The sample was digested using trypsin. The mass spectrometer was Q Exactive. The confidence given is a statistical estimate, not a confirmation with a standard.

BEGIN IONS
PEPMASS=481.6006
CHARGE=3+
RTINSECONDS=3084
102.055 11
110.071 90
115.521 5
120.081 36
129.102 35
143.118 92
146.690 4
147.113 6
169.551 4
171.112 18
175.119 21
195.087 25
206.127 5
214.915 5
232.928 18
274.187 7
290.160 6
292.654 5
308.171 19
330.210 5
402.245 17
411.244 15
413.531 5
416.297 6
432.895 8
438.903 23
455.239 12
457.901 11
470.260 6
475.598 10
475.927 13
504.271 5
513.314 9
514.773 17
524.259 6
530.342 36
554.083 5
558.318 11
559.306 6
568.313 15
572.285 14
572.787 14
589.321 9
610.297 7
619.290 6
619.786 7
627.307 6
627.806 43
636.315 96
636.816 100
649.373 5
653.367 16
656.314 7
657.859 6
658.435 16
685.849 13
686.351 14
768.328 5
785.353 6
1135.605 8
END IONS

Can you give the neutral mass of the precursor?
That works out to 1441.780 Da: (m/z − 1.00728) × 3.

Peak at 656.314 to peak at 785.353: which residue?
The distance between the peaks is 129.039, which fits the residue mass of glutamate (E), 129.043.

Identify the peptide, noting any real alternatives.
HGIFSNEKNIRK 99%

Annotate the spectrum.
102.055 [imm(E)], 110.071 [imm(H)], 120.081 [imm(F)], 129.102 [y1-H2O], 147.113 [y1], 195.087 [b2], 290.160 [b3-H2O], 308.171 [b3], 416.297 [y3], 455.239 [b4], 475.598 [precursor-H2O+++], 475.927 [precursor-NH3+++], 513.314 [y4-NH3], 524.259 [b5-H2O], 530.342 [y4], 559.306 [y9-H2O++], 568.313 [y9++], 653.367 [y11++], 656.314 [b6], 658.435 [y5], 768.328 [b7-NH3], 785.353 [b7]

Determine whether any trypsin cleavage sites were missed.
2, after K8 and R11.

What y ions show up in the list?
y1, y3, y4, y5, y9 and y11.

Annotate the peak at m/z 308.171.
You are looking at b3 at m/z 308.171, which corresponds to the first 3 residues (HGI), charge 1+.